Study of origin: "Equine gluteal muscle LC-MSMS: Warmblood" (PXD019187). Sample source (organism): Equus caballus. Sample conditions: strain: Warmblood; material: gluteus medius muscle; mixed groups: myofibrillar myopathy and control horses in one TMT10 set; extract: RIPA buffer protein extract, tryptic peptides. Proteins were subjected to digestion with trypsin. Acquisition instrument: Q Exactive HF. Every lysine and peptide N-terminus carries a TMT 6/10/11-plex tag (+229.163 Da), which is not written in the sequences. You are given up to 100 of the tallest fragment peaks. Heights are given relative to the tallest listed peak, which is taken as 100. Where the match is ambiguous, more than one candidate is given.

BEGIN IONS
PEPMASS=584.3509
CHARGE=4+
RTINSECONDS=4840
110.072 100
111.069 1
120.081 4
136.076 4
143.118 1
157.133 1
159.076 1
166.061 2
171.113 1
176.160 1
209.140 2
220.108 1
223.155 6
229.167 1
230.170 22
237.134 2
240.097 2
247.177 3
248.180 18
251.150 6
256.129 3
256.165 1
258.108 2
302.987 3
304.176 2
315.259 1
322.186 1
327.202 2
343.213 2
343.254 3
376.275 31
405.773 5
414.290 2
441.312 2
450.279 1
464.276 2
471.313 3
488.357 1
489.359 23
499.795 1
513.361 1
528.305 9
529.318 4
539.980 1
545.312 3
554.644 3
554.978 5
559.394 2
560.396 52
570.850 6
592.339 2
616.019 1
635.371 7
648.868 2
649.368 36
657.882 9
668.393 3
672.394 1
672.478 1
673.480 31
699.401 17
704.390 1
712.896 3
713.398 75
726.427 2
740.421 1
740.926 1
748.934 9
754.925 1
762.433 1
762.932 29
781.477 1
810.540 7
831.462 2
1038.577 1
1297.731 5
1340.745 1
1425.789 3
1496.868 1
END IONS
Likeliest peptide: IADRLEAGLEQVHLALK
Posterior probability: 99%
Calculated mass: 2333.3837 Da | Share of listed intensity explained: 79% | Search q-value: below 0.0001 | Protein match: Dysferlin (DYSF, A0A9L0R8C2) | Protein positions: 968-984 | Protein's organism: Equus caballus | Order taken from the database: L5-E6, L9-E10
Matched peaks: [(110.072, "immonium H"), (713.398, "b11++"), (560.396, "y3+"), (649.368, "b10++"), (376.275, "y1+"), (673.480, "y4+"), (762.932, "b12++"), (489.359, "y2+"), (230.170, "tag ion"), (528.305, "b8++"), (810.540, "y5+"), (223.155, "int. HL-CO"), (251.150, "int. HL"), (405.773, "y5++"), (554.978, "b13+++ isotope"), (1297.731, "b10+"), (529.318, "b3+"), (554.644, "b13+++"), (1425.789, "b11+"), (343.254, "b1+"), (668.393, "b4-NH3+"), (831.462, "b13++"), (237.134, "int. VH"), (464.276, "b6++"), (592.339, "b14+++"), (209.140, "int. VH-CO"), (343.213, "b4++"), (240.097, "int. EQ-H2O"), (414.290, "b2+"), (258.108, "int. EQ"), (322.186, "int. HLA"), (1038.577, "b8-NH3+"), (704.390, "b11-H2O++"), (315.259, "a1+"), (171.113, "int. GL"), (143.118, "int. GL-CO"), (781.477, "b5-NH3+"), (499.795, "b7++"), (616.019, "b15+++")]